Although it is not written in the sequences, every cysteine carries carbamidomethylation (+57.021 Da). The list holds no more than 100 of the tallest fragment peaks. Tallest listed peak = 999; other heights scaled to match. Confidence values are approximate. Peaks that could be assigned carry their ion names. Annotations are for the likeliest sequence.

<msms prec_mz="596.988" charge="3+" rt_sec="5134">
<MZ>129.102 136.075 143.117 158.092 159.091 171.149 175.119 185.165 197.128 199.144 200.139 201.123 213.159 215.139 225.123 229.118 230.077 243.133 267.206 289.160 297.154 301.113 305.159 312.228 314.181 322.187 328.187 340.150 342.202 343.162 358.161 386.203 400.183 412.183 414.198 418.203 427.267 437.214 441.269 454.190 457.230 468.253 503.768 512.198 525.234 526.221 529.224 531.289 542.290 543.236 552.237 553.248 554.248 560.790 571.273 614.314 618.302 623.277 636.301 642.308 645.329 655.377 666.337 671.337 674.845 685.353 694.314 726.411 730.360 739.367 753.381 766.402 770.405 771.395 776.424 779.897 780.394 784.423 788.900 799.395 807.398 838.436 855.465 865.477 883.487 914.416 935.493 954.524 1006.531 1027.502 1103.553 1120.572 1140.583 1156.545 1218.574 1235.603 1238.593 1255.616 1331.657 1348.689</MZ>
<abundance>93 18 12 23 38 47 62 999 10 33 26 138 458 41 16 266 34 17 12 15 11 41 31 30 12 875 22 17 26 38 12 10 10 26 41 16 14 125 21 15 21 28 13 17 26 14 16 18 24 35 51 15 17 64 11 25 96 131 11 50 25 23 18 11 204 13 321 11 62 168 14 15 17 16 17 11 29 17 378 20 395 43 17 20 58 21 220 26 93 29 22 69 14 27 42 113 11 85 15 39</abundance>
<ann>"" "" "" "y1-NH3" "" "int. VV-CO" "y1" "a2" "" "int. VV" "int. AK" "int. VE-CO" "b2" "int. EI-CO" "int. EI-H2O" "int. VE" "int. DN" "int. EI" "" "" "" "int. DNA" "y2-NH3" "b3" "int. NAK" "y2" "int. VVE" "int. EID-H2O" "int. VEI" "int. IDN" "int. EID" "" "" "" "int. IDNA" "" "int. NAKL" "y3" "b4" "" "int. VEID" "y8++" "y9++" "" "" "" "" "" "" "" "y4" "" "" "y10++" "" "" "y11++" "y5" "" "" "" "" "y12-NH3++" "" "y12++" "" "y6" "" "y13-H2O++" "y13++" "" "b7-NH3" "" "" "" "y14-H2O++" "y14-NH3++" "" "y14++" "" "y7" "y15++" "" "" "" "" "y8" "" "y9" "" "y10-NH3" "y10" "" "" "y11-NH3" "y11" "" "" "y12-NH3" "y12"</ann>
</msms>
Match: LVVEIDNAKLAADDFR (prob. 99%)
PTMs: none; Bonds covered: 15 of 15; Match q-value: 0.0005; Source protein: Keratin, type I cuticular Ha5 (KRT35, Q92764); Species: Homo sapiens; Neutral mass: 1787.942 Da

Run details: Species: Homo sapiens. Experimental condition: material: hair. Proteins were digested with trypsin. Instrument: Q Exactive (fragmentation by HCD).